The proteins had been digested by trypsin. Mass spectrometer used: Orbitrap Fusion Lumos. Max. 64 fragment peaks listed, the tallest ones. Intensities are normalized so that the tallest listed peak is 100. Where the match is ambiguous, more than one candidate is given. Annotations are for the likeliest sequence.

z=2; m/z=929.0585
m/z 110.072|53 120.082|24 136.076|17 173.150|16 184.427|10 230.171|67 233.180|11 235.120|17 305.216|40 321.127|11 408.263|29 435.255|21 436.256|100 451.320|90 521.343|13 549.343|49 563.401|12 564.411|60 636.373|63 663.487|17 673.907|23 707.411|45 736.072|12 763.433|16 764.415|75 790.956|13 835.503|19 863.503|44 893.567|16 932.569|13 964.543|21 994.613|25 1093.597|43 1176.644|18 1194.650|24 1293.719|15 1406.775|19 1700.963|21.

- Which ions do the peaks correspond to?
  451.320: y1
564.411: y2
893.567: y5
994.613: y6
436.256: b1
549.343: b2
636.373: b3
707.411: b4
863.503: b6
964.543: b7
1093.597: b8
1194.650: b9
1293.719: b10
1406.775: b11
1176.644: b9-H2O
408.263: a1
521.343: a2
835.503: a6
305.216: whole tag

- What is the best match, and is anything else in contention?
  (tmtpro)-MLSAGVTETVLK(tmtpro) (0.99)

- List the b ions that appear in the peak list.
  b1, b2, b3, b4, b6, b7, b8, b9, b10 and b11.

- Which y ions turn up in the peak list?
  y1, y2, y5 and y6.

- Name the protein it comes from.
  Rap1 GTPase-GDP dissociation stimulator 1 (Rap1gds1, E9Q912), residues 398 to 409 (not unique: other genes encoding it, 1).

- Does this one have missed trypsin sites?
  Zero.